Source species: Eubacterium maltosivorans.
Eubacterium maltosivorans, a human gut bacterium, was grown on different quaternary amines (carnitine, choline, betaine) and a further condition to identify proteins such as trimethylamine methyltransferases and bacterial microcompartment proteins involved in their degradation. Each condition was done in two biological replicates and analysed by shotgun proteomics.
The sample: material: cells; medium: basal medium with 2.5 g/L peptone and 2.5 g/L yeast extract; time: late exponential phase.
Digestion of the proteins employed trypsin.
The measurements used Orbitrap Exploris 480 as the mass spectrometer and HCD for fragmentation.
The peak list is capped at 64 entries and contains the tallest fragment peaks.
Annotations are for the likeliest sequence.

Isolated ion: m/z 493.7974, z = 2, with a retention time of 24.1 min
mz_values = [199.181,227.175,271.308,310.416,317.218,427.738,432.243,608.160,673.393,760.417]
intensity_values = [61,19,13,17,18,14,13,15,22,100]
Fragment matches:
y3 317.218
y4 432.243
y7 673.393
y8 760.417
b2 227.175
a2 199.181
First choice: LLSGALDGLK (confidence 0.90)
Modified residues: none | Molecular formula: C44H79N11O14 | Mass error: -0.6 ppm | Matched intensity: 80% | Bonds covered: 4 of 9 | Protein match: 6,7-dimethyl-8-ribityllumazine synthase (ribH, A0A4P9C573) | Residues: 30-39 | Order taken from the database: G4-L6, G8-K10